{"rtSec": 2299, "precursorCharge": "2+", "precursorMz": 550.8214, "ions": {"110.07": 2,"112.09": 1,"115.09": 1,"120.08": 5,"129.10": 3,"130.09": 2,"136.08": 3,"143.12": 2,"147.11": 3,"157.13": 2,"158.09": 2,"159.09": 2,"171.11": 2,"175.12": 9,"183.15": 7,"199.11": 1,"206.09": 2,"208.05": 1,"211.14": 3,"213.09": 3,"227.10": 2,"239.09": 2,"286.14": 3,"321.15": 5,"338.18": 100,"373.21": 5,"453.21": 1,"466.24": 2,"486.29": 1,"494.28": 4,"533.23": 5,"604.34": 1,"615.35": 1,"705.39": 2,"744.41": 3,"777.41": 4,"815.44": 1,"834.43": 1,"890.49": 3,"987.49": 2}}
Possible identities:
  IPLYQLPEK, probability 0.50
  LPLYQLPEK, probability 0.50
These differ only by I and L, which have the same mass.
Measured neutral mass: 1099.628 Da
Peaks accounted for for the leading candidate:
y1 147.11
y3 373.21
y4 486.29
y6 777.41
y7 890.49
y8^2 494.28
b2 211.14
b5 615.35
y1-H2O 129.10
y1-NH3 130.09
a2 183.15
Y immonium 136.08

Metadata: The digestion used trypsin. Instrument: Q Exactive (fragmentation by HCD).